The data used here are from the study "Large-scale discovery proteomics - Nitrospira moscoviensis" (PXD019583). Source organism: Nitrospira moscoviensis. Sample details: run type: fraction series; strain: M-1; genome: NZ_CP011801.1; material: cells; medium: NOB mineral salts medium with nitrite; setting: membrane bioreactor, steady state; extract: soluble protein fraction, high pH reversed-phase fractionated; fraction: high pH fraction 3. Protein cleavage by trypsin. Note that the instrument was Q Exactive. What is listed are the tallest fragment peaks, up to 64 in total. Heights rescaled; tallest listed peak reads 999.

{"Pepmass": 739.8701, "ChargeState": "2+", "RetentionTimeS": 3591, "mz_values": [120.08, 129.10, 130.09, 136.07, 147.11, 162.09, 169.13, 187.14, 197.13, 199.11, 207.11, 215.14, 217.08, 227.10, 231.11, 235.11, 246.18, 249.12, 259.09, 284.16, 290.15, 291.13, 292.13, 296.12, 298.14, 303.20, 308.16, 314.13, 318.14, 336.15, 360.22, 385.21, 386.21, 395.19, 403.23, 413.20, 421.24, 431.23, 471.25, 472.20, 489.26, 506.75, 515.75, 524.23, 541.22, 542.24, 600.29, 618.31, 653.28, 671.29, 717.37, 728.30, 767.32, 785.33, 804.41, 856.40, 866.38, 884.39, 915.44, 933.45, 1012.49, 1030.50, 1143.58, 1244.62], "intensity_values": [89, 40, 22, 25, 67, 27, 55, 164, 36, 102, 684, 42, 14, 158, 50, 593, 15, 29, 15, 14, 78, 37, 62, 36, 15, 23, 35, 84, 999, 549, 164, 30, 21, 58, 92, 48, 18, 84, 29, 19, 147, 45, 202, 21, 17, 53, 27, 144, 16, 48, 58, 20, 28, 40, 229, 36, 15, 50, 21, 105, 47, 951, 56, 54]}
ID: SFTLPESVEEGGVK 99%
Molecular formula: C65H103N15O24
Intensity explained: 89%
Backbone bonds with an ion: 12 of 13
Protein match: Heat shock protein, Hsp20 family (NITMOv2_2089, A0A0K2GC20)
Protein's organism: Nitrospira moscoviensis
Observed mass: 1477.726 Da
Order taken from the database: S1-F2
Peak annotations: 318.14 [b3-H2O], 1030.50 [y10], 207.11 [a2], 235.11 [b2], 336.15 [b3], 804.41 [y8], 515.75 [y10++], 360.22 [y4], 187.14 [internal TL-CO], 227.10 [internal PE], 489.26 [y5], 618.31 [y6], 933.45 [y9], 199.11 [internal PE-CO], 120.08 [Imm-F], 431.23 [b4-H2O], 314.13 [internal PES], 147.11 [y1], 717.37 [y7], 1143.58 [y11], 1244.62 [y12], 542.24 [internal PESVE], 231.11 [internal FT-H2O], 671.29 [internal PESVEE], 413.20 [internal PESV], 1012.49 [y10-H2O], 506.75 [y10-H2O++], 215.14 [internal TL], 129.10 [y1-H2O], 197.13 [internal TL-H2O], 296.12 [internal PES-H2O], 308.16 [a3], 249.12 [internal FT], 471.25 [y5-H2O], 600.29 [y6-H2O], 303.20 [y3], 130.09 [y1-NH3], 915.44 [y9-H2O], 246.18 [y2], 259.09 [internal EE], 217.08 [internal ES]